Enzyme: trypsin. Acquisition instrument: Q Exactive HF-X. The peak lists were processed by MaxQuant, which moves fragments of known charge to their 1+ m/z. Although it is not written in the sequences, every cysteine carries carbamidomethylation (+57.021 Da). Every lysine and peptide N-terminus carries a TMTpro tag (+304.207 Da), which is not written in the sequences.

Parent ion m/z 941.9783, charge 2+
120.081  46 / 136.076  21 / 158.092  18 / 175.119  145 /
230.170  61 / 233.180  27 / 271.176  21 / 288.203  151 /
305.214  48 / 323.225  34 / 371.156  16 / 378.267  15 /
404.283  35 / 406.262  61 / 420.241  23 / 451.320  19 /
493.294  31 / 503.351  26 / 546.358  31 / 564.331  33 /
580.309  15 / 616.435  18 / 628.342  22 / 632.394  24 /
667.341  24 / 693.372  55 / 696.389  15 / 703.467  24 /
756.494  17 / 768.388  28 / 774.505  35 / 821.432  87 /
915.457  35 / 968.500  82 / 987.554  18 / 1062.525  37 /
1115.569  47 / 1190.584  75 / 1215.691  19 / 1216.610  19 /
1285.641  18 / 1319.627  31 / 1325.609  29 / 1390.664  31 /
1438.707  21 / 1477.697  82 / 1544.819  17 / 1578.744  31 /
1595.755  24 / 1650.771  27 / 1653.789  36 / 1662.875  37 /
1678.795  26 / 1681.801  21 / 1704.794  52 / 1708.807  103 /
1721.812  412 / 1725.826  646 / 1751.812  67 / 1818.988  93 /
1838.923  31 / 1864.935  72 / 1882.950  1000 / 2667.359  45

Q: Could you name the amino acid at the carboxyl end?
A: Arginine (R).

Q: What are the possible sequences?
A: TSAEQFFTSYEIR (99%)

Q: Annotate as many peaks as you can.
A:
ion	m/z
parent	1882.950
y2	288.203
y1	175.119
b5	821.432
y12	1477.697
b6	968.500
y9	1190.584
b1	406.262
b4	693.372
intact tag	305.214
b7	1115.569
imm F	120.081
y8	1062.525
y7	915.457
b3	564.331
y10	1319.627
b2	493.294
y11	1390.664
y6	768.388
y5	667.341
b11	1595.755
imm Y	136.076
y2-17	271.176
b8	1216.610
b9-18	1285.641
y1-17	158.092
a1	378.267
y4	580.309

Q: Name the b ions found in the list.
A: b1, b2, b3, b4, b5, b6, b7, b8 and b11.

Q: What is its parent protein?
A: Plasmalemma vesicle-associated protein (PLVAP, A0A9F2R7M7), residues 232 to 244.

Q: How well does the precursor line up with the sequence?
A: theoretical_mz=941.9789; error=-0.7 ppm.